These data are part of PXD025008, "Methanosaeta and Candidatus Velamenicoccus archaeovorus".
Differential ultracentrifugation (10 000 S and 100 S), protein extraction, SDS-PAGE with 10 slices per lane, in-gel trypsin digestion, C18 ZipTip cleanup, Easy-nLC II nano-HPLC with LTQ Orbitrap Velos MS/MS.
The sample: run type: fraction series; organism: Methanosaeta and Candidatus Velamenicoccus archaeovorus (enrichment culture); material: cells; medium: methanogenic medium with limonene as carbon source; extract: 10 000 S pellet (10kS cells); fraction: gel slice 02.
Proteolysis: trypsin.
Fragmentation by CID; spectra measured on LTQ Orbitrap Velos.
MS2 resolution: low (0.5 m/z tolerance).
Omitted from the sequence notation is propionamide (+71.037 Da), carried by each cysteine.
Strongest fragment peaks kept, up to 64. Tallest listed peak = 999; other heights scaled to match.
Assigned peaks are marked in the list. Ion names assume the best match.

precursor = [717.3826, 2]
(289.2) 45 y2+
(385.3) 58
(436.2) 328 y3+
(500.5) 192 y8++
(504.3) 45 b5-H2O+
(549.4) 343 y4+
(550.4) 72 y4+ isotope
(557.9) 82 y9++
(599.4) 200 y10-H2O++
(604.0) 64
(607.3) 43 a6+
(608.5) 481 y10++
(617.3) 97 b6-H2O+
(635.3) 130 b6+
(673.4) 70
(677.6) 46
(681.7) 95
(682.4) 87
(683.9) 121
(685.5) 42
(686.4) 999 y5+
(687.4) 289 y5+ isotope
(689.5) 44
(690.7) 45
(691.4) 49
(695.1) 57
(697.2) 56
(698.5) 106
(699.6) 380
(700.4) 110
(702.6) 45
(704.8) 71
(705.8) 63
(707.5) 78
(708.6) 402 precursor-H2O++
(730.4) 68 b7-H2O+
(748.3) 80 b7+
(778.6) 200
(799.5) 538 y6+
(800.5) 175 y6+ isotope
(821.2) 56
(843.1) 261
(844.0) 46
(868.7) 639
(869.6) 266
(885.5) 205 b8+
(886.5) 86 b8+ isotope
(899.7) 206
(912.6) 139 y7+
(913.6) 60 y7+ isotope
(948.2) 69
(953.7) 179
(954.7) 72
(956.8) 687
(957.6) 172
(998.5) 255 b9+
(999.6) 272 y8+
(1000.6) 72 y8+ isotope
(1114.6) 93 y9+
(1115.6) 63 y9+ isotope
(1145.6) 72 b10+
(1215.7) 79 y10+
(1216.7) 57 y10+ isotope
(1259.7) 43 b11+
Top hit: AFTDSLIHIFNR - confident, 99%
Explained intensity: 57% | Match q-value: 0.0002 | Observed mass: 1432.751 Da | Residues the ladder does not order: A1-F2